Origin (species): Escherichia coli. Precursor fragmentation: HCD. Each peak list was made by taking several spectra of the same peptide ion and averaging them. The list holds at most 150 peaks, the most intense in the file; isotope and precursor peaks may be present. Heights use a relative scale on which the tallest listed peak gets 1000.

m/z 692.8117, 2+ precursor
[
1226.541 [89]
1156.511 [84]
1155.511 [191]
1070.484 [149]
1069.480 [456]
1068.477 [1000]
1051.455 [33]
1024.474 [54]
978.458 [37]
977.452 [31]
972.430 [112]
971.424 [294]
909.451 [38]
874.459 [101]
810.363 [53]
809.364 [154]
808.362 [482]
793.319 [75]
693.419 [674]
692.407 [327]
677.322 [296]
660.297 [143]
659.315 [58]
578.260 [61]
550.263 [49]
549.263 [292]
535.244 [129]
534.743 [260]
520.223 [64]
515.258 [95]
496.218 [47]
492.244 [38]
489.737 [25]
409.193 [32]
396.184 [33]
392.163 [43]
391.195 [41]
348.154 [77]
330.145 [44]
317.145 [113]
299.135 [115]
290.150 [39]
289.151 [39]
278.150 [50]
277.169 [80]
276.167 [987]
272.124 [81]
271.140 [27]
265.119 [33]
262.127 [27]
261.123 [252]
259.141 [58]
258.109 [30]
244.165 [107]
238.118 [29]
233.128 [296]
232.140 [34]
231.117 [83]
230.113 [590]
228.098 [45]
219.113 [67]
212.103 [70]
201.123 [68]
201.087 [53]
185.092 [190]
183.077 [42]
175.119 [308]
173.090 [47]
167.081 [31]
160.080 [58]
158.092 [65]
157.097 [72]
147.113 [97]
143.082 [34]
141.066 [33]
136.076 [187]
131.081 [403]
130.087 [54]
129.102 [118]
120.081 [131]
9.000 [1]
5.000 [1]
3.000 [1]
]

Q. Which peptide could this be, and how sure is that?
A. SAASPYMQGTDTR [very high]

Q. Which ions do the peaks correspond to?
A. 175.119: y1, 276.167: y2, 391.195: y3, 492.244: y4, 549.263: y5, 677.322: y6, 808.362: y7, 971.424: y8, 1068.477: y9, 534.743: y9^2, 1155.511: y10, 578.260: y10^2, 1226.541: y11, 230.113: b3, 317.145: b4, 158.092: y1-NH3, 259.141: y2-NH3, 659.315: y6-H2O, 660.297: y6-NH3, 1051.455: y9-NH3, 141.066: b2-H2O, 212.103: b3-H2O, 299.135: b4-H2O, 396.184: b5-H2O, 131.081: a2, 289.151: a4, 143.082: internal-AA, 157.097: internal-SP-CO, 167.081: internal-SP-H2O, 185.092: internal-SP, 233.128: internal-PY-CO, 261.123: internal-PY, 330.145: internal-SPY-H2O, 348.154: internal-SPY, 392.163: internal-PYM, 520.223: internal-PYMQ, 136.076: Imm-Y, 231.117: b3+i, 262.127: internal-PY+i, 277.169: y2+i, 535.244: y9^2+i, 550.263: y5+i, 809.364: y7+i, 810.363: y7+2i, 972.430: y8+i, 1069.480: y9+i, 1070.484: y9+2i, 1156.511: y10+i

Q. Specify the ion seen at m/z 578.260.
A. The ion y10^2 accounts for m/z 578.260: the last 10 residues (SPYMQGTDTR), charge 2+.

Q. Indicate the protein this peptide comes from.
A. Putative glutamate--cysteine ligase 2 (ybdK, P77213), residues 165 to 177.

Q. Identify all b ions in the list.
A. b3 and b4.

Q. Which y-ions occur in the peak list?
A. y1, y2, y3, y4, y5, y6, y7, y8, y9, y10 and y11.